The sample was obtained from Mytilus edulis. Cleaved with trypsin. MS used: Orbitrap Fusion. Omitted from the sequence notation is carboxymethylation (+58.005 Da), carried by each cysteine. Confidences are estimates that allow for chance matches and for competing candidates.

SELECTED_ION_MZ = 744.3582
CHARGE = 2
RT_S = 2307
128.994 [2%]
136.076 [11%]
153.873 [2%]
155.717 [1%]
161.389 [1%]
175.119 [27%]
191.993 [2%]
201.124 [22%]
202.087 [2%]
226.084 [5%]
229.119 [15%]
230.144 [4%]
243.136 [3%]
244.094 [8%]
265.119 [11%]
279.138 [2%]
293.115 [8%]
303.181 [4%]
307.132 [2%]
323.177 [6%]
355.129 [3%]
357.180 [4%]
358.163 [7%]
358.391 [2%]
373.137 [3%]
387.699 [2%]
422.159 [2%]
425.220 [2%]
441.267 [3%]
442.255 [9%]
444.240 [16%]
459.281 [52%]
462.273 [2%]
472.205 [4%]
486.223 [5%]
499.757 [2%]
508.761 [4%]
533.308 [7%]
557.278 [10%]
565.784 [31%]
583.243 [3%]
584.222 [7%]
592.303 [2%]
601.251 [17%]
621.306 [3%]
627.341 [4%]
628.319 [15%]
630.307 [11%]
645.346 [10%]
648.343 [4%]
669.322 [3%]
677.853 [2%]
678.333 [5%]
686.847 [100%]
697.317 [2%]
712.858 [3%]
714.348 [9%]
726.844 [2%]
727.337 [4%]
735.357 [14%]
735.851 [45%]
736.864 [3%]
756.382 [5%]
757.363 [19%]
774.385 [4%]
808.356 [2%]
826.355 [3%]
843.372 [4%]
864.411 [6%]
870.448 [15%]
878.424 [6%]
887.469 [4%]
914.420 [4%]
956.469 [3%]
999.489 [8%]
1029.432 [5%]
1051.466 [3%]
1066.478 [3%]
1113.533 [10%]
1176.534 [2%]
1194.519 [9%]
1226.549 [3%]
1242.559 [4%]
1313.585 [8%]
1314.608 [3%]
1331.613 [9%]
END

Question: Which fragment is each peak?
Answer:
mz,ion
175.119,y1
459.281,y3
645.346,y5
774.385,y6
387.699,y6^2
887.469,y7
444.240,y7^2
508.761,y8^2
565.784,y9^2
630.307,y10^2
686.847,y11^2
229.119,b2
358.163,b3
472.205,b4
601.251,b5
843.372,b7
914.420,b8
1029.432,b9
1313.585,b11
441.267,y3-H2O
442.255,y3-NH3
557.278,y4-NH3
627.341,y5-H2O
628.319,y5-NH3
756.382,y6-H2O
757.363,y6-NH3
870.448,y7-NH3
999.489,y8-NH3
499.757,y8-H2O^2
1113.533,y9-NH3
1242.559,y10-NH3
621.306,y10-H2O^2
678.333,y11-NH3^2
583.243,b5-H2O
584.222,b5-NH3
697.317,b6-NH3
826.355,b7-NH3
201.124,a2
735.357,prec-H2O^2
735.851,prec-NH3^2
226.084,internal EN-H2O
243.136,internal LE
244.094,internal EN
355.129,internal ENE-H2O
357.180,internal LEN
373.137,internal ENE
486.223,internal LENE

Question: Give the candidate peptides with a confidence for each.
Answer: DLENELEADQRR
Confidence in the match: secure

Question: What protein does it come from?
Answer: Paramyosin (MEDL_24660, A0A8S3RM96), residues 748 to 759.

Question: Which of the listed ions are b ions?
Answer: b2, b3, b4, b5, b7, b8, b9 and b11.

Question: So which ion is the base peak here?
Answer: You are looking at y11^2 at m/z 686.847, which corresponds to the last 11 residues (LENELEADQRR), charge 2+.